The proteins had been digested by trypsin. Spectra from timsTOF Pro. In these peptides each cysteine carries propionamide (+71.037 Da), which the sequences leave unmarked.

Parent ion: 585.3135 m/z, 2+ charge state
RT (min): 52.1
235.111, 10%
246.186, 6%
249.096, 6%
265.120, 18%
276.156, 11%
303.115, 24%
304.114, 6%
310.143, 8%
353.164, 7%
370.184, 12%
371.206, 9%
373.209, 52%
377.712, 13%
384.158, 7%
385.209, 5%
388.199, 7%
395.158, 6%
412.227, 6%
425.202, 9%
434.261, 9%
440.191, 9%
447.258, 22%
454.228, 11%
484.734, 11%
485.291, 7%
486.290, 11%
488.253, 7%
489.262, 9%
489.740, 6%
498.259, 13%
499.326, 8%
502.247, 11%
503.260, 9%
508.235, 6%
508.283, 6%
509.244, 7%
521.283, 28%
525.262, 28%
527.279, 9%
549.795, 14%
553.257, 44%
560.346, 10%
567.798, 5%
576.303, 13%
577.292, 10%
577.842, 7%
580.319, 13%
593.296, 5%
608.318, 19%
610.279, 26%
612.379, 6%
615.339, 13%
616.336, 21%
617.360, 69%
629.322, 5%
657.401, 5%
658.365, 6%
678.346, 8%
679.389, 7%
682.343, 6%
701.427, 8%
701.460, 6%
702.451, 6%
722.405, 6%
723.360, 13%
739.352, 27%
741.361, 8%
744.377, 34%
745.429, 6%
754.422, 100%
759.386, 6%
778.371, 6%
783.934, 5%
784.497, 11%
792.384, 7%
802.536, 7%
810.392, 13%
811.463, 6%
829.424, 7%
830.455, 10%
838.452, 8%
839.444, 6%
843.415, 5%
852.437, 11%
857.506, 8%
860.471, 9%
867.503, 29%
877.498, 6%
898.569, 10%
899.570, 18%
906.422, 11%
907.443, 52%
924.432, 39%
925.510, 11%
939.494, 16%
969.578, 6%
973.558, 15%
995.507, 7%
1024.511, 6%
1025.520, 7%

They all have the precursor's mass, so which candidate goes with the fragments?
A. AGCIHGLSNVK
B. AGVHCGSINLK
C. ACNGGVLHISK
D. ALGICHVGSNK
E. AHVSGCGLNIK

A, namely AGCIHGLSNVK. Tally of matched b and y ions: 15 for A, 2 for B, 1 for C, 1 for D and 1 for E.

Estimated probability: 99%
Fragment matches: b3 at 303.12, y7++ at 377.71, y8++ at 434.26, y4 at 447.26, b10-H2O++ at 503.26, y9++ at 521.28, a5 at 525.26, y10++ at 549.80, b5 at 553.26, y5 at 560.35, precursor-H2O++ at 576.30, b6 at 610.28, y6 at 617.36, b7 at 723.36, y7 at 754.42, b8-H2O at 792.38, b8 at 810.39, y8 at 867.50, b9-H2O at 906.42, b9 at 924.43, y9-NH3 at 1024.51, y9-NH3 13C at 1025.52